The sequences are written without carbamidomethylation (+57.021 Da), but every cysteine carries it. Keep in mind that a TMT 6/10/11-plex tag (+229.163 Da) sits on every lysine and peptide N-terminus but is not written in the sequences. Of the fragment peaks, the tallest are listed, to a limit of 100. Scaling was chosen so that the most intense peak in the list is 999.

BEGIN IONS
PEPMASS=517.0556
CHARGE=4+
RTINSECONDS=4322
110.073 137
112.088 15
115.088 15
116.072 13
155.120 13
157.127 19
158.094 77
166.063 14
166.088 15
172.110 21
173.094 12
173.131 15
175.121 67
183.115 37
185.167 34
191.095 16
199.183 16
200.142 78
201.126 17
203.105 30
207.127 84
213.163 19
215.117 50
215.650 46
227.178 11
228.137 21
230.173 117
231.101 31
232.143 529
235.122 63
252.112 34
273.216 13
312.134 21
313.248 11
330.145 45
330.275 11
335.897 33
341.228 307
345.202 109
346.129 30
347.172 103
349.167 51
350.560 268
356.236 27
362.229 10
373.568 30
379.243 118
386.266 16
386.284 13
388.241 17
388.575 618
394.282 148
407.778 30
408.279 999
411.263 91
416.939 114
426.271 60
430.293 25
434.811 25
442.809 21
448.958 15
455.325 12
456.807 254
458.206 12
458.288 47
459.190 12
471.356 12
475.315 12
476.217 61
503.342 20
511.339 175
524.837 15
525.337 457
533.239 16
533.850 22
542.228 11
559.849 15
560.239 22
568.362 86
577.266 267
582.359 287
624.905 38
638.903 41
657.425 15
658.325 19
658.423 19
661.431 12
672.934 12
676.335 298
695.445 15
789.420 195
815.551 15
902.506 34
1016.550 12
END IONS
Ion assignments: 175.121 y1 +R | 232.143 y2 +G | 347.172 y3 +D | 476.217 y4 +E | 577.266 y5 +T | 676.335 y6 +V | 789.420 y7 +L | 902.506 y8 +I | 1016.550 y9 +N | 345.202 b1 +D | 458.288 b2 +I | 815.551 b3 +K | 408.279 b3 2+ | 456.807 b4 2+ +P | 525.337 b5 2+ +H | 350.560 b5 3+ | 582.359 b6 2+ +N | 388.575 b6 3+ | 638.903 b7 2+ +I | 426.271 b7 3+ | 695.445 b8 2+ +L | 158.094 y1-NH3 | 215.117 y2-NH3 | 330.145 y3-NH3 | 458.206 y4-H2O | 459.190 y4-NH3 | 560.239 y5-NH3 | 658.325 y6-H2O | 430.293 a2 | 173.131 internal VT-CO | 183.115 internal VT-H2O | 185.167 internal LV-CO | 199.183 internal IL-CO | 200.142 internal NI-CO | 201.126 internal VT | 203.105 internal TE-CO | 207.127 internal PH-CO | 213.163 internal LV | 227.178 internal IL | 228.137 internal NI | 231.101 internal TE | 235.122 internal PH | 252.112 internal HN | 346.129 internal TED | 349.167 internal PHN | 455.325 internal KP | 471.356 internal IK | 110.073 Imm-H | 112.088 Imm-R-NH3 | 230.173 whole tag
Possible peptides:
#1 DIKPHNILVTEDGR, probability 0.99
Formula: C85[13C]8H155N23[15N]2O27
Monoisotopic mass: 2064.1733 Da
Explained intensity: 77%
Backbone bonds with an ion: 13 of 13
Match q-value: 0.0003
Protein match: non-specific serine/threonine protein kinase (Dhaf_3844, B8FS72)
Residues: 132-145
Organism: Desulfitobacterium hafniense
Stretches of unproven order: none

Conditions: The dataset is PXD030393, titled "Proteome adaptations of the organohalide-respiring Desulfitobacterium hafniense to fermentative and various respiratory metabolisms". The specimen is from Desulfitobacterium hafniense DCB-2. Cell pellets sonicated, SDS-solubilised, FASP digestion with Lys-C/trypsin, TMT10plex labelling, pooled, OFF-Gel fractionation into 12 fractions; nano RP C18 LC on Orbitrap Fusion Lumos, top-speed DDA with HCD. Sample details: strain: DCB-2; material: cells; extract: OFF-Gel peptide fraction; fraction: 05. The digesting enzyme was trypsin. Acquired on Orbitrap Fusion Lumos with HCD.